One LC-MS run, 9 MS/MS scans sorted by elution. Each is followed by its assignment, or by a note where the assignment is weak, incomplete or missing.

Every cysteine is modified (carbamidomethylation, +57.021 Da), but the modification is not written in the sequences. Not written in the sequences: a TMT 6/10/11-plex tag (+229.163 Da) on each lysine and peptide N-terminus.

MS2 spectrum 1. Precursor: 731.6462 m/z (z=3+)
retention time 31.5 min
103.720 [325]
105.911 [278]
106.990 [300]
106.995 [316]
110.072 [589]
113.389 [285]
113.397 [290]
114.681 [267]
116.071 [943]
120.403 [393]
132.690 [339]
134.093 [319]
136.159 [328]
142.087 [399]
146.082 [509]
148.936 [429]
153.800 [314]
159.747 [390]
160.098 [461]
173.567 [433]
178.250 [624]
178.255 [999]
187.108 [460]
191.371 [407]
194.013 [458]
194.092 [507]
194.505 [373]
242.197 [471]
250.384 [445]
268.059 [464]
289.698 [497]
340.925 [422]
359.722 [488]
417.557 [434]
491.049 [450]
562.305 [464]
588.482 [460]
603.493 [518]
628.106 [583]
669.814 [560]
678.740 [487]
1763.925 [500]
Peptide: no confident match

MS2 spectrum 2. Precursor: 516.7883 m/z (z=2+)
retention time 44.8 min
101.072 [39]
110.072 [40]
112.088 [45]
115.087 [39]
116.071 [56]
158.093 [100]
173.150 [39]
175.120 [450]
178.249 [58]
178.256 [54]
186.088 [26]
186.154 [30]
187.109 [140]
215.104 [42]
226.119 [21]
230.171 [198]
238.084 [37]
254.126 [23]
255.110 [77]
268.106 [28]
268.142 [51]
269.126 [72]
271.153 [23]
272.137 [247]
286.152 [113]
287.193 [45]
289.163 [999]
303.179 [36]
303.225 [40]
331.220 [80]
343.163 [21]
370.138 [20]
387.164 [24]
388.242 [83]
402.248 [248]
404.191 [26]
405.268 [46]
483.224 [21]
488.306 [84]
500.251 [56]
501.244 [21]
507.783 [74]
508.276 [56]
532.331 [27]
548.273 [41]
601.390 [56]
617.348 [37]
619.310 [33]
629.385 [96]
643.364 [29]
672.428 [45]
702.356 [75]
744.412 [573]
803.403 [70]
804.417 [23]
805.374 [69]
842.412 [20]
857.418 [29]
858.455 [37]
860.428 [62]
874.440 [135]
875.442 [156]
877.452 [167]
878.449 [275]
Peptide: TGQLDNR, 50% / other, 50%
Matched peaks:
101.072 imm(Q)
112.088 imm(R-17)
158.093 y(1)-17
175.120 y(1)
186.088 internal GQ
230.171 whole tag
271.153 y(2)-18
272.137 y(2)-17
289.163 y(2)
303.225 a(1)
331.220 b(1)
343.163 internal LDN
387.164 y(3)-17
388.242 b(2)
404.191 y(3)
488.306 a(3)
500.251 y(4)-17
507.783 parent-18^2
508.276 parent-17^2
601.390 a(4)
629.385 b(4)
702.356 y(6)
744.412 b(5)
858.455 b(6)

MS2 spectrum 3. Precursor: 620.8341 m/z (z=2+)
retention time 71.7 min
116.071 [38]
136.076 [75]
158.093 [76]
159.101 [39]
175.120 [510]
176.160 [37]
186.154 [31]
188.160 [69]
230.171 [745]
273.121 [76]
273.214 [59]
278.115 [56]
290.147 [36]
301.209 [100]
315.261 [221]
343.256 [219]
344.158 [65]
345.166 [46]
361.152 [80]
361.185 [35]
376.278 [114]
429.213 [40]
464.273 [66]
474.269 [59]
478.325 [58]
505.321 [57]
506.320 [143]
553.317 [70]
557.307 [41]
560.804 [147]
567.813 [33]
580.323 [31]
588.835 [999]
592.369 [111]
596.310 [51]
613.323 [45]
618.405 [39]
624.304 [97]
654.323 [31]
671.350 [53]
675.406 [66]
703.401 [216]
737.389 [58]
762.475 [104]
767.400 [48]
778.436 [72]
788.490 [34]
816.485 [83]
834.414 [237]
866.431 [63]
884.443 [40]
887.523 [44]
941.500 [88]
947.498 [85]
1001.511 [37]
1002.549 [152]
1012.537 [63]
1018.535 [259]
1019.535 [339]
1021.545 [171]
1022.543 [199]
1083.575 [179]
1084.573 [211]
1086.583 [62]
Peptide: IYNM[Oxidation]IADR, 90%
Explained intensity: 55%; Bond coverage: 6 of 7
Matched peaks:
136.076 imm(Y)
158.093 y(1)-17
175.120 y(1)
230.171 whole tag
273.121 y(2)-17
290.147 y(2)
315.261 a(1)
343.256 b(1)
344.158 y(3)-17
361.185 y(3)
474.269 y(4)
478.325 a(2)
506.320 b(2)
557.307 y(5)-64
588.835 parent-64^2
592.369 a(3)
671.350 y(6)-64
703.401 b(4)-64
767.400 b(4)
816.485 b(5)-64
834.414 y(7)-64
887.523 b(6)-64
1002.549 b(7)-64

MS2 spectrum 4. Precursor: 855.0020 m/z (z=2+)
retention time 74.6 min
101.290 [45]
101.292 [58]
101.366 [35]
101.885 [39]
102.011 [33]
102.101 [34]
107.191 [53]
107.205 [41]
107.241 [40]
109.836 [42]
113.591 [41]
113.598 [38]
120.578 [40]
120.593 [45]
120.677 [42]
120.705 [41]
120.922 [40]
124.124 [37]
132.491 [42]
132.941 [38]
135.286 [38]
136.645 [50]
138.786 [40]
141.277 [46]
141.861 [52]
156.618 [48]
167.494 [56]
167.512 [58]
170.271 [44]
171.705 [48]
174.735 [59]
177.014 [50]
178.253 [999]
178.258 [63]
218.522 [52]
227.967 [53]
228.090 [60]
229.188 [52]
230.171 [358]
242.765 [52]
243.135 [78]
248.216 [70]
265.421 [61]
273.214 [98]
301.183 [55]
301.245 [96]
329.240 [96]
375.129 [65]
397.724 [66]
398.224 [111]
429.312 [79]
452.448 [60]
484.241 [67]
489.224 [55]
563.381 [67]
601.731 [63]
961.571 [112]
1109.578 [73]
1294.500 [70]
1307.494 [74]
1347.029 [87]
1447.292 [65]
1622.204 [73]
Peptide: unidentified

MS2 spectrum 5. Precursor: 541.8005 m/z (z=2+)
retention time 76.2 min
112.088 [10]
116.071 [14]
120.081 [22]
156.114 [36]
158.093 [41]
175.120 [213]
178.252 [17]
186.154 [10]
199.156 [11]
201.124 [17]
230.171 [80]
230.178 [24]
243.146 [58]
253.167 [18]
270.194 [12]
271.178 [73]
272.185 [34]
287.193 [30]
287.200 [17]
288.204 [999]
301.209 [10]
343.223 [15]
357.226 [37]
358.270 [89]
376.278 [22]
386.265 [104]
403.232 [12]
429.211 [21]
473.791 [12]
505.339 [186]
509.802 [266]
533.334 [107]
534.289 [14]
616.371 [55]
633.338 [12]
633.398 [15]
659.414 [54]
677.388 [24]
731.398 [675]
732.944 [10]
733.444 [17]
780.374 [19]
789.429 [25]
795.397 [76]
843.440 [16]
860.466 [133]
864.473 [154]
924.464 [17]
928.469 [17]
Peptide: GVFM[Oxidation]DIR, 85% / other, 15%
Explained intensity: 77%; Bond coverage: 6 of 6
Matched peaks:
112.088 imm(R-17)
120.081 imm(F)
158.093 y(1)-17
175.120 y(1)
230.171 whole tag
270.194 y(2)-18
271.178 y(2)-17
287.193 b(1)
288.204 y(2)
358.270 a(2)
386.265 b(2)
403.232 y(3)
505.339 a(3)
509.802 parent-64^2
533.334 b(3)
616.371 b(4)-64
633.338 y(5)-64
731.398 b(5)-64
795.397 b(5)

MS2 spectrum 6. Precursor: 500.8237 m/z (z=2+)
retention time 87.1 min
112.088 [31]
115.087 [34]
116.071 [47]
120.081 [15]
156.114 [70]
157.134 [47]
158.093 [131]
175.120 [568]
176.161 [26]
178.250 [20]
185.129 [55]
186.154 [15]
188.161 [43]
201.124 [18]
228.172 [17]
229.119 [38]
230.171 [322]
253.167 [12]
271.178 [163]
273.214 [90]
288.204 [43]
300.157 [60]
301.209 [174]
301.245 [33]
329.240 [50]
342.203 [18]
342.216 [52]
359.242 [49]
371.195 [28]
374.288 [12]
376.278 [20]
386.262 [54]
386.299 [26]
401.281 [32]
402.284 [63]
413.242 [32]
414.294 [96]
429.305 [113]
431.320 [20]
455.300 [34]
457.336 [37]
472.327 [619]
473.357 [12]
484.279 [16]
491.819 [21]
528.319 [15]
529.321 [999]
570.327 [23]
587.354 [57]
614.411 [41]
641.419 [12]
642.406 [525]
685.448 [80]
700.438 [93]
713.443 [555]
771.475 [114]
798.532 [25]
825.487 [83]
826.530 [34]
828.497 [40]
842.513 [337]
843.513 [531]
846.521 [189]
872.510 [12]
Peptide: ALDLALR, 95%
Explained intensity: 71%; Bond coverage: 6 of 6
Matched peaks:
112.088 imm(R-17)
157.134 internal LA-28
158.093 y(1)-17
175.120 y(1)
185.129 internal LA
201.124 internal LD-28
229.119 internal LD
230.171 whole tag
271.178 y(2)-17
273.214 a(1)
288.204 y(2)
300.157 internal DLA
301.209 b(1)
342.203 internal LDL
342.216 y(3)-17
359.242 y(3)
386.299 a(2)
413.242 internal LDLA
414.294 b(2)
455.300 y(4)-17
472.327 y(4)
491.819 parent-18^2
529.321 b(3)
570.327 y(5)-17
587.354 y(5)
614.411 a(4)
642.406 b(4)
685.448 a(5)
700.438 y(6)
713.443 b(5)
798.532 a(6)
826.530 b(6)

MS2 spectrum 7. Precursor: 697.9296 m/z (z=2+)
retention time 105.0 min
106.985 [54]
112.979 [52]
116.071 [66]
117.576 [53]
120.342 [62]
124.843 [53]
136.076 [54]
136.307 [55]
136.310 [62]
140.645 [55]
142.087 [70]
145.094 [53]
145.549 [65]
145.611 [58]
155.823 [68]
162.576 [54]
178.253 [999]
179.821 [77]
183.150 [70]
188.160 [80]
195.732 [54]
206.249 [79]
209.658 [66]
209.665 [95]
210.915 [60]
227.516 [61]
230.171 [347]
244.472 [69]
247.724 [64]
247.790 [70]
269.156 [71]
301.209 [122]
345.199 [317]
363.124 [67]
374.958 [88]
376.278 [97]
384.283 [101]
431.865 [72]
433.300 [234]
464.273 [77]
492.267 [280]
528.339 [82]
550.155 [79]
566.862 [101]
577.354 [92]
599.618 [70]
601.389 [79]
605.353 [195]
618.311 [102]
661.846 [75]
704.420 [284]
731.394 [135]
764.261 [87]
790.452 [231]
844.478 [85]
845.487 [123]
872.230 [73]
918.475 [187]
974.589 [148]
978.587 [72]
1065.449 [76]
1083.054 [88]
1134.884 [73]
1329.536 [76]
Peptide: unassigned

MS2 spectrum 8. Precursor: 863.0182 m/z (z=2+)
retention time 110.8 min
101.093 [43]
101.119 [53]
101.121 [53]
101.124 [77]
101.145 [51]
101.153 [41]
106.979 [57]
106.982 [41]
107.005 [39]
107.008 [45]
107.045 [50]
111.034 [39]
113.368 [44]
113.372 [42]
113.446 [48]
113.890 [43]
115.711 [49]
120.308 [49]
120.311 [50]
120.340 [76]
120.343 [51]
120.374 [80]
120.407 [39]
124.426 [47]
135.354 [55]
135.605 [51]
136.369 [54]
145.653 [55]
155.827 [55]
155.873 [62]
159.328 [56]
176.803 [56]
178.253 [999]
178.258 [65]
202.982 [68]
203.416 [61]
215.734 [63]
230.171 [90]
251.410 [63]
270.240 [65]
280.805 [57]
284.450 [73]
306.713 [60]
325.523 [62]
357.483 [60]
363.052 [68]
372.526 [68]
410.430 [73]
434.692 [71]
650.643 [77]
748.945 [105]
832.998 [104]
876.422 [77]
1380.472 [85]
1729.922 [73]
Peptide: no peptide assigned

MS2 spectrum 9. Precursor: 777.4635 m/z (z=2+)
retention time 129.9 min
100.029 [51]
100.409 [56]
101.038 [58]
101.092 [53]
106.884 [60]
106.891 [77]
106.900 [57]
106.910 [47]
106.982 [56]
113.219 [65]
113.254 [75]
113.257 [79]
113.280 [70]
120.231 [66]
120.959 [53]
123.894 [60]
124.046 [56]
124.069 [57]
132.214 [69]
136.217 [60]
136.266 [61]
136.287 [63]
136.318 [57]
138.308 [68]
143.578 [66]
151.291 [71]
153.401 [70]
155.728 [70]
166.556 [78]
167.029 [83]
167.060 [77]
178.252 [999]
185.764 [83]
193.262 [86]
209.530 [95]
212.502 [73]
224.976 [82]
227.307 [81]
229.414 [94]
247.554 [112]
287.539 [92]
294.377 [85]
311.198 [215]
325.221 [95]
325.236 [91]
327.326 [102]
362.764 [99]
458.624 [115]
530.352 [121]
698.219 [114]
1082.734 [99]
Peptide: none found

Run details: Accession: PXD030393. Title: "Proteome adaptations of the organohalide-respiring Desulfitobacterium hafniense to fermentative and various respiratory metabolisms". Sample from Desulfitobacterium hafniense DCB-2. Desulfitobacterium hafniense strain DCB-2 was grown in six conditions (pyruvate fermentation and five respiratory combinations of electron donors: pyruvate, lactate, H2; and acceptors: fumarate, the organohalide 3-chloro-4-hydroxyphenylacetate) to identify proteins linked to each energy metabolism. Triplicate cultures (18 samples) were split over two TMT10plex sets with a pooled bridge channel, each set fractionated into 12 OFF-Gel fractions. Conditions of this sample: strain: DCB-2; material: cells; extract: OFF-Gel peptide fraction; fraction: 06. The proteins were cleaved with trypsin. The mass spectrometer used was Orbitrap Fusion Lumos, with HCD as the fragmentation method.